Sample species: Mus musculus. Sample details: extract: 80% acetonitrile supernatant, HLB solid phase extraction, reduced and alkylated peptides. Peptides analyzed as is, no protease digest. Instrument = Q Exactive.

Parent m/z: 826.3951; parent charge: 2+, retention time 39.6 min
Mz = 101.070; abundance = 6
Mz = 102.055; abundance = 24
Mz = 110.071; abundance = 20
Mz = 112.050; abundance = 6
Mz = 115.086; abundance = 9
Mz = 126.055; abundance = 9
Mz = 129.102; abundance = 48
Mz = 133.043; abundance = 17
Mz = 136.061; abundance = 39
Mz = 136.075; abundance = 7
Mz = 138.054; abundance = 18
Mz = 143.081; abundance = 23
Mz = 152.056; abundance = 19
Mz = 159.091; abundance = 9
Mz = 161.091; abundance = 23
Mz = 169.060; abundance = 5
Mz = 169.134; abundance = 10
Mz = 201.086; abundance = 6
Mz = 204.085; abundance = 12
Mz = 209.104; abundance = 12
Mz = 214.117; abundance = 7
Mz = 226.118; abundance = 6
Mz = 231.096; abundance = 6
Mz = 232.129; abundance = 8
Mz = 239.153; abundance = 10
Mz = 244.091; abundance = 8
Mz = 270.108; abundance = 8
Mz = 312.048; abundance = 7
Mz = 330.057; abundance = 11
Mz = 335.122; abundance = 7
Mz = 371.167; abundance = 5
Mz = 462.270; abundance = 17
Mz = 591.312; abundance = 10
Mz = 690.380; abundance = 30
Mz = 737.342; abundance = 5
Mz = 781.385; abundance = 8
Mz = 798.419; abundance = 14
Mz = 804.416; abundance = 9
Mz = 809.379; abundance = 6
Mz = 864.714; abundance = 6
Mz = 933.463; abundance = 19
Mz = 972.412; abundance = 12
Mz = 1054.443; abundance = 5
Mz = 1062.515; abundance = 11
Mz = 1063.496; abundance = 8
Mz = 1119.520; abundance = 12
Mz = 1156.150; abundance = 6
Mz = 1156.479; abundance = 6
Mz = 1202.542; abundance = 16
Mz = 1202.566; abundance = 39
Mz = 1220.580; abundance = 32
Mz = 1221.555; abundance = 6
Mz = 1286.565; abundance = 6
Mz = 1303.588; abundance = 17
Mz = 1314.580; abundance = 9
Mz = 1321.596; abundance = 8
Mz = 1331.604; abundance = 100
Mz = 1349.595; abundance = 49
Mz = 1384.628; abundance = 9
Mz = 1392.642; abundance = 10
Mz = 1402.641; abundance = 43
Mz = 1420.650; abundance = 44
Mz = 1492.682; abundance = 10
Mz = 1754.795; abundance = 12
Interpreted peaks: 161.091 = y2 +AA, 232.129 = y3 +A, 462.270 = b4, 591.312 = b5 +E, 690.380 = b6 +V, 804.416 = b7 +N, 933.463 = b8 +E, 1062.515 = b9 +E, 1119.520 = b10 +G, 1220.580 = b11 +T, 1420.650 = b13 +EA, 143.081 = y2-H2O, 214.117 = y3-H2O, 1202.566 = b11-H2O, 1331.604 = b12-H2O, 1402.641 = b13-H2O, 737.342 = b14-H2O^2, 201.086 = EA internal, 231.096 = TE internal, 244.091 = NE internal, 102.055 = E immonium
Putative peptide: KSFVEVNEEGTEAAAA
Certainty: 0.99
Chemical formula: C70H110N18O28 | Mass error: +1.2 ppm | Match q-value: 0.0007 | Measured neutral mass: 1650.776 Da | Residues the ladder does not order: K1-V4, E12-A13